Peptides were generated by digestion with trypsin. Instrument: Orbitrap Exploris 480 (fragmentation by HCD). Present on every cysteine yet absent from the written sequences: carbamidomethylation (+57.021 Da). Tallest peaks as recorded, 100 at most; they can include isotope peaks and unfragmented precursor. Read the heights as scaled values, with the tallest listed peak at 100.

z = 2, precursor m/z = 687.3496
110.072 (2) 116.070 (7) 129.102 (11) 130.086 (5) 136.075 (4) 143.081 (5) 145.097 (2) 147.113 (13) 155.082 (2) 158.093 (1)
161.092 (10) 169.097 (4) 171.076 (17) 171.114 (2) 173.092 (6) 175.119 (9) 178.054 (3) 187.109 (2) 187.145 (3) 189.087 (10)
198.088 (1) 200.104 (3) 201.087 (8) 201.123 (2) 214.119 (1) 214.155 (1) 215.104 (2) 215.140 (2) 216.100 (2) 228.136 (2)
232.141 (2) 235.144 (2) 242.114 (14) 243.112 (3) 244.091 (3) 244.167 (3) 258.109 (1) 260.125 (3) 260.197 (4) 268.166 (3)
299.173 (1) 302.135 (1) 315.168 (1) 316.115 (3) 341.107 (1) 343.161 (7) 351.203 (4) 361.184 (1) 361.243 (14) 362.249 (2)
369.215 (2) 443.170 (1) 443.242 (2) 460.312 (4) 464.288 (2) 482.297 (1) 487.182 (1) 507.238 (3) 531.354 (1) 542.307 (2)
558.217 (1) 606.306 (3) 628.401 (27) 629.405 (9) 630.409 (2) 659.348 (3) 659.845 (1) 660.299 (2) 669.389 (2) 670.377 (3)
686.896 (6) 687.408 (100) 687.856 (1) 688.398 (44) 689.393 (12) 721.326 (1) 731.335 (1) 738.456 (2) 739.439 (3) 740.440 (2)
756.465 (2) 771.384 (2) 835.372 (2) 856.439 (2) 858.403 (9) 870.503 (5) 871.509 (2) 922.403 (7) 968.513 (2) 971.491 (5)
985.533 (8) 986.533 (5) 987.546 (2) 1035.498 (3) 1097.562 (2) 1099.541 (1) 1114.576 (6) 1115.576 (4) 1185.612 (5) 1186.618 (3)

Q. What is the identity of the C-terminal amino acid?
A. Lysine, symbol K.

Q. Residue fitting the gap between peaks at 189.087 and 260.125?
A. Peak-to-peak difference 71.038; matches alanine (A), residue mass 71.037.

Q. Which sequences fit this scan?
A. STAEDNQPAVTIK, 99%

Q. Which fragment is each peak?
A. 147.11 -> y1, 260.20 -> y2, 361.24 -> y3, 460.31 -> y4, 531.35 -> y5, 628.40 -> y6, 756.47 -> y7, 870.50 -> y8, 985.53 -> y9, 1114.58 -> y10, 1185.61 -> y11, 189.09 -> b2, 260.13 -> b3, 129.10 -> y1-H2O, 130.09 -> y1-NH3, 738.46 -> y7-H2O, 739.44 -> y7-NH3, 968.51 -> y9-NH3, 1097.56 -> y10-NH3, 171.08 -> b2-H2O, 242.11 -> b3-H2O, 161.09 -> a2, 145.10 -> TA-CO internal, 155.08 -> TA-H2O internal, 169.10 -> PA internal, 171.11 -> AV internal, 173.09 -> TA internal, 187.15 -> TI-CO internal, 201.09 -> AE internal, 201.12 -> VT internal, 215.14 -> TI internal, 268.17 -> PAV internal, 302.14 -> TAE internal, 316.12 -> AED internal, 369.22 -> PAVT internal, 482.30 -> PAVTI internal, 487.18 -> EDNQ internal, 362.25 -> y3 iso1, 629.41 -> y6 iso1, 630.41 -> y6 iso2, 740.44 -> y7-NH3 iso1, 871.51 -> y8 iso1, 986.53 -> y9 iso1, 1115.58 -> y10 iso1, 1186.62 -> y11 iso1

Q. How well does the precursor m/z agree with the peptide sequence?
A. We calculate m/z 687.3490, so the error is +0.9 ppm.

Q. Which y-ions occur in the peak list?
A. y1, y2, y3, y4, y5, y6, y7, y8, y9, y10 and y11.